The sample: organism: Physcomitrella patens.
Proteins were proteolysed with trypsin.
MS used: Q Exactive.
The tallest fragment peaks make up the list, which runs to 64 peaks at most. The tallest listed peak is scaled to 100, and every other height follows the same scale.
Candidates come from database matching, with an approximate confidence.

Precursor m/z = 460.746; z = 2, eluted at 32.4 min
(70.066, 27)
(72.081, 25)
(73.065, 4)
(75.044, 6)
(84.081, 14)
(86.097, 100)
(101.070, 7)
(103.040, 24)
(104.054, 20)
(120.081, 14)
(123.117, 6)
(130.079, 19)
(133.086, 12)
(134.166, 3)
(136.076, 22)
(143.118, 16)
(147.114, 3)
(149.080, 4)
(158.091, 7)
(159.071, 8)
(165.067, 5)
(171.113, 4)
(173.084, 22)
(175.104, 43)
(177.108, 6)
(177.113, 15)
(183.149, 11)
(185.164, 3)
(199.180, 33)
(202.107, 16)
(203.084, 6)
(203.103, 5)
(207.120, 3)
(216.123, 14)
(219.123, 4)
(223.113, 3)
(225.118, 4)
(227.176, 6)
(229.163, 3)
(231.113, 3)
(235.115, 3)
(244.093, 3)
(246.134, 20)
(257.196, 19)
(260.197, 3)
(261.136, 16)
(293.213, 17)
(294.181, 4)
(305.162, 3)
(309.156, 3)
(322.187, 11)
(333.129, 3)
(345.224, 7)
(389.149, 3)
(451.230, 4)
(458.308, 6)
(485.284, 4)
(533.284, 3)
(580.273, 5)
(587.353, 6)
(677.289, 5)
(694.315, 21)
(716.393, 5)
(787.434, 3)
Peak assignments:
| m/z | ion |
|---|---|
| 86.097 | immonium L/I |
| 199.180 | a2+ |
| 694.315 | y5+ |
| 120.081 | immonium F |
| 322.187 | y2+ |
| 158.091 | y1-NH3+ |
| 227.176 | b2+ |
| 677.289 | y5-NH3+ |
| 580.273 | y4+ |
| 451.230 | y3+ |
| 305.162 | y2-NH3+ |
Putative IDs:
#1 LLNEEFR, 98%
Mods: none
Calculated monoisotopic mass: 919.4763 Da
Share of listed intensity explained: 29%
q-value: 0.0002
Looks chimeric with: MAEELGLR (2+), giving b2+ 203.084, y3+ 345.224, y4+ 458.308, y5+ 587.353, y6+ 716.393, y7+ 787.434